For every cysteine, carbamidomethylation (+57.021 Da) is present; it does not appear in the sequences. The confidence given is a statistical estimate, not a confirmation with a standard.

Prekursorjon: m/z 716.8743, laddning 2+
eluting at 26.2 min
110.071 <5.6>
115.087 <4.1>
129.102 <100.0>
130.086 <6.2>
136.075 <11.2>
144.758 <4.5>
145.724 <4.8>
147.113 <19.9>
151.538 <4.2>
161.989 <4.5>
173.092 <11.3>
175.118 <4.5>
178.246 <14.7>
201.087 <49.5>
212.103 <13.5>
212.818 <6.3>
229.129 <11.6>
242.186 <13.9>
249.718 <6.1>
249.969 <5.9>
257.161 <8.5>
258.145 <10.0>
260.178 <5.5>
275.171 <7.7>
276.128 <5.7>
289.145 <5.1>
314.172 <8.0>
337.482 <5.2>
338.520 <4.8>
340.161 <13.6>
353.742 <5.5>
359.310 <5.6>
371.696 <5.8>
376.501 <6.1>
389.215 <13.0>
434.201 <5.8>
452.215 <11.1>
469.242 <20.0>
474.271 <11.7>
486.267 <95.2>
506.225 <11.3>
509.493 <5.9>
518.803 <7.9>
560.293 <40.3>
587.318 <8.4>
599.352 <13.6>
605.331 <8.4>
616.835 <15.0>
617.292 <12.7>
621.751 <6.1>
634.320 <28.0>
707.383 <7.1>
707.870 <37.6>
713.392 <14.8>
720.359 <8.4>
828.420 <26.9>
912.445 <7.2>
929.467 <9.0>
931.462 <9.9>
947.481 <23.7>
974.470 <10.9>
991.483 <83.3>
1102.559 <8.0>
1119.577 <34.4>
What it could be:
1. EAIKYDNLPNQK, 0.99
Chemical formula: C63H101N17O21
Mass error: -1.2 ppm
Neutral mass: 1431.734 Da
Cleavage: one end was not made by the enzyme
Stretches of unproven order: E1-A2
Explained peaks:
110.071 <5.6> ?
115.087 <4.1> ?
129.102 <100.0> y1-H2O
130.086 <6.2> y1-NH3
136.075 <11.2> Imm-Y
144.758 <4.5> ?
145.724 <4.8> ?
147.113 <19.9> y1
151.538 <4.2> ?
161.989 <4.5> ?
173.092 <11.3> a2
175.118 <4.5> ?
178.246 <14.7> ?
201.087 <49.5> b2
212.103 <13.5> PN internal
212.818 <6.3> ?
229.129 <11.6> ?
242.186 <13.9> IK internal
249.718 <6.1> ?
249.969 <5.9> ?
257.161 <8.5> y2-H2O
258.145 <10.0> y2-NH3
260.178 <5.5> ?
275.171 <7.7> y2
276.128 <5.7> ?
289.145 <5.1> ?
314.172 <8.0> b3
337.482 <5.2> ?
338.520 <4.8> ?
340.161 <13.6> PNQ internal
353.742 <5.5> ?
359.310 <5.6> ?
371.696 <5.8> ?
376.501 <6.1> ?
389.215 <13.0> y3
434.201 <5.8> ?
452.215 <11.1> ?
469.242 <20.0> y4-NH3
474.271 <11.7> ?
486.267 <95.2> y4
506.225 <11.3> YDNL internal
509.493 <5.9> ?
518.803 <7.9> ?
560.293 <40.3> y9^2
587.318 <8.4> b5-H2O
599.352 <13.6> y5
605.331 <8.4> b5
616.835 <15.0> y10^2
617.292 <12.7> ?
621.751 <6.1> ?
634.320 <28.0> ?
707.383 <7.1> ?
707.870 <37.6> parent-H2O^2
713.392 <14.8> y6
720.359 <8.4> b6
828.420 <26.9> y7
912.445 <7.2> ?
929.467 <9.0> b8-H2O
931.462 <9.9> ?
947.481 <23.7> b8
974.470 <10.9> ?
991.483 <83.3> y8
1102.559 <8.0> y9-NH3
1119.577 <34.4> y9

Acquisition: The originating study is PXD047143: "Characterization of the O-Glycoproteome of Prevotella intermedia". This one is from Prevotella intermedia ATCC 25611 = DSM 20706. Sample details: strain: ATCC 25611. The enzyme used for digestion was trypsin. Instrument | Orbitrap Fusion Lumos.